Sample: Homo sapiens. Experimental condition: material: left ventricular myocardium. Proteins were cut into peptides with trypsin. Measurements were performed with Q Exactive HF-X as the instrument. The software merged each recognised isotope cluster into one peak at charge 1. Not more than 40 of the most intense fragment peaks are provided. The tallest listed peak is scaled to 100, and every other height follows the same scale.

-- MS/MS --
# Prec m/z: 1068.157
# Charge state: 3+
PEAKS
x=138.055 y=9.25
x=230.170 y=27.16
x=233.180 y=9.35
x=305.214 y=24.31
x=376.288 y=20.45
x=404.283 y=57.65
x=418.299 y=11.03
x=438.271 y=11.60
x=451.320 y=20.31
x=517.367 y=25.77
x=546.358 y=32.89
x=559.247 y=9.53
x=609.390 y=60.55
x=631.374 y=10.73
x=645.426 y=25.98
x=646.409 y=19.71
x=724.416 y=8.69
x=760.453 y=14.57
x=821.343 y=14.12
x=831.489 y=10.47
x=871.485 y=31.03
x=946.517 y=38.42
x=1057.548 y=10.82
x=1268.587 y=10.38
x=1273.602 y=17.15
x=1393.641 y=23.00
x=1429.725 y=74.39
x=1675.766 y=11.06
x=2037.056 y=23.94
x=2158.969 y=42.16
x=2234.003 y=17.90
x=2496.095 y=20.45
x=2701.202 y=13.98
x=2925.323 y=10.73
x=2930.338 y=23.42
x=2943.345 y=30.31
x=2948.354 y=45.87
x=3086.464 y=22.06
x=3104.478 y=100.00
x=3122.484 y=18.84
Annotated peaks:
305.21 → intact tag
376.29 → a1
404.28 → b1
451.32 → y1
517.37 → b2
609.39 → y3
646.41 → b3
760.45 → b4
831.49 → b5
946.52 → b6
1675.77 → b13-H3PO4
2234.00 → b18-H3PO4
Candidate: [+304.2071]-VIENADGS[+79.9663]EEETDTRDADFNGTK[+304.2071] at M+1
Confidence: 0.55
Alternative assignments: [+304.2071]-VIENADGSEEET[+79.9663]DTRDADFNGTK[+304.2071] at M+1 - 0.20; [+304.2071]-VIENADGSEEETDT[+79.9663]RDADFNGTK[+304.2071] at M+1 - 0.10
Positional isomers that this scan does not fully resolve.
Protein match: Myosin-11 (MYH11, P35749); Residues: 1947-1969; Taxon: Homo sapiens; Neutral mass: 3201.449 Da (M+1 peak)